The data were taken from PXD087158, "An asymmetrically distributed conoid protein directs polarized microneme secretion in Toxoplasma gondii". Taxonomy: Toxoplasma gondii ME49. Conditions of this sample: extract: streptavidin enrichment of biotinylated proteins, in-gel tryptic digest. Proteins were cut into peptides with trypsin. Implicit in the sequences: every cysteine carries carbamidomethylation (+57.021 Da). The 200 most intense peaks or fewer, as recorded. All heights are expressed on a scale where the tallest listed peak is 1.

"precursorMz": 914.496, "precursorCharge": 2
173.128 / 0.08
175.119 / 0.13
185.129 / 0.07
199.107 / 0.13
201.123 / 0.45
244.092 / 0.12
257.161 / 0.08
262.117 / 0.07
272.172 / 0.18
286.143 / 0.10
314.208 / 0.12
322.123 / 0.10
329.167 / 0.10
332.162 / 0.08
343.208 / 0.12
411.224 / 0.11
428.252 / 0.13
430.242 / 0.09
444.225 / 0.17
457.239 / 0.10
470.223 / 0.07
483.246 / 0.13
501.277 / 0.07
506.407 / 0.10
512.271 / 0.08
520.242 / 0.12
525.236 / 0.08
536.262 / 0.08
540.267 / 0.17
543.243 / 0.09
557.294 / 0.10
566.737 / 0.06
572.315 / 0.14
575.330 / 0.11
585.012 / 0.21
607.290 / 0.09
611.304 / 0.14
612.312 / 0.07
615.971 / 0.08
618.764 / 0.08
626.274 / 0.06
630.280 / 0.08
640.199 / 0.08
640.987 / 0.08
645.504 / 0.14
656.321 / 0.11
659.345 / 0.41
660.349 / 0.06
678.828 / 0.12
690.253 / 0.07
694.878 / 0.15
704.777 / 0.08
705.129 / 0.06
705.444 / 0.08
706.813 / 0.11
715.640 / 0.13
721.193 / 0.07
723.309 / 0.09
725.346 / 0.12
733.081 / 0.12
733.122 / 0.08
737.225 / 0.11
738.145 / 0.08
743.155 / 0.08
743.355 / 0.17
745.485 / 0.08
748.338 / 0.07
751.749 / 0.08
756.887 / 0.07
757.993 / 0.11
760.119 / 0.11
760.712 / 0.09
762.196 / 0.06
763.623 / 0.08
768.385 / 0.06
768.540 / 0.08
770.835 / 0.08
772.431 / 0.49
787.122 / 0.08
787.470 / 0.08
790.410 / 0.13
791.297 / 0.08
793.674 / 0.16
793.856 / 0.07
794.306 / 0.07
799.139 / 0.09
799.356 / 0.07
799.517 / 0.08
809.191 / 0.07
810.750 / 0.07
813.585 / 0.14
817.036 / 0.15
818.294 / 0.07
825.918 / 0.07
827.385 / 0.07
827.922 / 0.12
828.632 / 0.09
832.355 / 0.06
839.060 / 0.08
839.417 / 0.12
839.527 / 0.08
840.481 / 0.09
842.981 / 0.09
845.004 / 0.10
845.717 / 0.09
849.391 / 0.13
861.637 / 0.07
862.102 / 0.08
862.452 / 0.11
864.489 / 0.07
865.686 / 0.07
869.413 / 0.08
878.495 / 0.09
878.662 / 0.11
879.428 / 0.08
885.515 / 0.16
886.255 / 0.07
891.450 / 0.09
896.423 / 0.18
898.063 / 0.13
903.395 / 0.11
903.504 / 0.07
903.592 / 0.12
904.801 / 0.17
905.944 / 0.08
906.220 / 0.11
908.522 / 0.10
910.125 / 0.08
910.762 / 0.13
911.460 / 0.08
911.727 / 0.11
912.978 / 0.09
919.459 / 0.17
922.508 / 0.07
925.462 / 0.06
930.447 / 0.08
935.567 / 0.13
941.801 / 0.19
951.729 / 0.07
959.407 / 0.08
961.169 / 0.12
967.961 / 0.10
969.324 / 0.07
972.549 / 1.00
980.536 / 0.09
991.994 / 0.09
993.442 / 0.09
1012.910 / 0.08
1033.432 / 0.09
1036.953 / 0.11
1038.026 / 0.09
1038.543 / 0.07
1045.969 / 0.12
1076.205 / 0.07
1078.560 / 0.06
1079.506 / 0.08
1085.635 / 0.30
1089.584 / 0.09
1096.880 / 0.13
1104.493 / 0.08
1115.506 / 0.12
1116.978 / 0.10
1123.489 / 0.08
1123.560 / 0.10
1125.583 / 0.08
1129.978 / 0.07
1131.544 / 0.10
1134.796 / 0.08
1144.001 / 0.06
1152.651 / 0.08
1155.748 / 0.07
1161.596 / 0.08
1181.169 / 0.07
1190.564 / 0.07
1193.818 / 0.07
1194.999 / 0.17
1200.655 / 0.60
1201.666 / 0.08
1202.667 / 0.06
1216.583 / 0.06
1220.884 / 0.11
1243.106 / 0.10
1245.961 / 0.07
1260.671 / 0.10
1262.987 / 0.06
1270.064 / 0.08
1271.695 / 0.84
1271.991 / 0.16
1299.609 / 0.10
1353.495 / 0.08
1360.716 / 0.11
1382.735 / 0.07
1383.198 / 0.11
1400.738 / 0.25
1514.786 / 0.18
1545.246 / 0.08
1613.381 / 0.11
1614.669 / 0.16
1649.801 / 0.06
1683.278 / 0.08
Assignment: SLLNEADISILSAASAPR (99%)
Explained intensity: 32% | Cleavages seen: 16 of 17 | Protein match: RED family protein (TGME49_249360, A0A125YLV9) | Residues: 10-27 | Neutral mass: 1826.977 Da | Order not fixed by the main ion series: S1-L2
Interpreted peaks:
| m/z | ion |
|---|---|
| 175.119 | y1 |
| 272.172 | y2 |
| 343.208 | y3 |
| 430.242 | y4 |
| 501.277 | y5 |
| 572.315 | y6 |
| 659.345 | y7 |
| 772.431 | y8 |
| 885.515 | y9 |
| 972.549 | y10 |
| 1085.635 | y11 |
| 1200.655 | y12 |
| 1271.695 | y13 |
| 1400.738 | y14 |
| 1514.786 | y15 |
| 201.123 | b2 |
| 314.208 | b3 |
| 428.252 | b4 |
| 557.294 | b5 |
| 743.355 | b7 |
| 1382.735 | y14-18 |
| 411.224 | b4-17 |
| 540.267 | b5-17 |
| 611.304 | b6-17 |
| 725.346 | b7-18 |
| 839.417 | b8-17 |
| 925.462 | b9-18 |
| 1038.543 | b10-18 |
| 173.128 | a2 |
| 244.092 | int. NE |
| 612.312 | b6-17 13C |
| 660.349 | y7 13C |
| 1201.666 | y12 13C |
| 1202.667 | y12 13C2 |